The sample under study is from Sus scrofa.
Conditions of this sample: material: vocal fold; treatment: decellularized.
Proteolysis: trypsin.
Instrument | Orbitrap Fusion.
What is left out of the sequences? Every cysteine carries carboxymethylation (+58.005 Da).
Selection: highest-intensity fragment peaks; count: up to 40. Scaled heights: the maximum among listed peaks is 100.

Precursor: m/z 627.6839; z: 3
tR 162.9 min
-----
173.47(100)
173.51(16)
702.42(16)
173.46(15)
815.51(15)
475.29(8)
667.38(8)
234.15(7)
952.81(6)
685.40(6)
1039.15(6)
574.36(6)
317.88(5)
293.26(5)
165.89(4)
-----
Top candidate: YLEFISEAIIQVLQSK
Confidence: fairly high, 90%
Alternatives: none
Chemical formula: C88H141N19O26
Calculated mass: 1880.0295 Da
Precursor mass error: +0.2 ppm
Matched intensity: 26%
Stretches of unproven order: Y1-I9, L13-Q14, S15-K16
Annotation:
ion	m/z
y2	234.15
y4	475.29
y5	574.36
y6-NH3	685.40
y6	702.42
y7	815.51